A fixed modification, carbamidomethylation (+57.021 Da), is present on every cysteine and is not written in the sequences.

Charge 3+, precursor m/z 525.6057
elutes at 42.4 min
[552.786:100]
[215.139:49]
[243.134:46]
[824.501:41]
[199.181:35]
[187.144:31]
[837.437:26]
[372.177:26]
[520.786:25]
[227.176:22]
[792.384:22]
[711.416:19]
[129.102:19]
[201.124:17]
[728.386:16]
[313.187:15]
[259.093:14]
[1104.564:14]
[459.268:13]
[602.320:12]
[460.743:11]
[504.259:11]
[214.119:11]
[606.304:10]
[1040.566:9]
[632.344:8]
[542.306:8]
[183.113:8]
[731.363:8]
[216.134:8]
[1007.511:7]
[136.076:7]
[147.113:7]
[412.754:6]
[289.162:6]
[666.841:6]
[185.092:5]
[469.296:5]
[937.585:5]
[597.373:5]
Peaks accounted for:
185.09	int(PS)
215.14	a2
216.13	int(SK)
243.13	b2
259.09	int(EE)
289.16	y3
313.19	int(PSK)
372.18	b3
459.27	y5
460.74	y8++
504.26	y9++
520.79	y10-CH4SO++
542.31	y6-CH4SO
552.79	y10++
602.32	y11++
606.30	y6
666.84	y12++
728.39	y7-CH4SO
731.36	y13++
792.38	y7
1007.51	y9
1040.57	y10-CH4SO
1104.56	y10
What it could be:
- IEEVPSKWM[Oxidation]GLGGR (0.99)
Modifications: oxidation on M9
Calculated monoisotopic mass: 1573.7923 Da
Precursor mass error: +1.9 ppm
Bonds covered: 10 of 13
Further peaks fit a co-eluting peptide: LLLNTLHVK [z=2] - y1 147.11, b2 227.18, y5 597.37, y6 711.42, y7 824.50, y8 937.59

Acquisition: Organisms in this study: Sulfurospirillum multivorans and Sulfurospirillum cavolei NBRC 109482. The sample: material: cells; extract: crude extract, short SDS gel cleanup. The protease used was trypsin. Which instrument and fragmentation? Orbitrap Fusion and HCD.